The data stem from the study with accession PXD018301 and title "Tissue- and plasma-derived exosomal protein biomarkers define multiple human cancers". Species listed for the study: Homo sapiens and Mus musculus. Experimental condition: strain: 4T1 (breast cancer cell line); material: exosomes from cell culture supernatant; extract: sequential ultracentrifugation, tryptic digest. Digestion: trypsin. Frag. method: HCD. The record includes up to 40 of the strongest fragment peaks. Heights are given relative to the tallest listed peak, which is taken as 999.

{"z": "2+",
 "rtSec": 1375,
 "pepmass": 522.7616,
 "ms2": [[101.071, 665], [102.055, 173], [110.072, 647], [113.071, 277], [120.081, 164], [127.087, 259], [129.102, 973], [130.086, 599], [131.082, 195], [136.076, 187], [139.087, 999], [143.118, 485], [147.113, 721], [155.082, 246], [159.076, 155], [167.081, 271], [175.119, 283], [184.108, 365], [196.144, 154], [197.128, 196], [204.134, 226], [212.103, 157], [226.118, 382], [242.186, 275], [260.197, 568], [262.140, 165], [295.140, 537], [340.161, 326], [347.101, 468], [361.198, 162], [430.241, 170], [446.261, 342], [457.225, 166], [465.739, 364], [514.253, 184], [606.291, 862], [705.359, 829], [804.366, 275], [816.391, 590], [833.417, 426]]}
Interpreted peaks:
immonium Q	101.071
immonium E	102.055
y1-H2O+	129.102
y1-NH3+	130.086
y1+	147.113
a2+	184.108
b2+	212.103
internal PQ	226.118
y2-H2O+	242.186
y2+	260.197
b3+	340.161
internal C[Carbamidomethyl]GE	347.101
y4+	446.261
y8-NH3++	457.225
y8++	465.739
y5+	606.291
y6+	705.359
y7-NH3+	816.391
y7+	833.417
Plausible peptides:
  [Carbamidomethyl]-GPQVC[Carbamidomethyl]GELK, high, 85%
Modified residues: carbamidomethylation on the N-terminus and carbamidomethylation on C5; Molecular formula: C43H73N13O15S; Calculated mass: 1043.5070 Da; Error: +1.6 ppm; Bond coverage: 7 of 8; Source protein: AHNAK nucleoprotein (Ahnak, E9Q616); Residues: 5206-5214; Organism: Mus musculus; Neutral mass: 1043.509 Da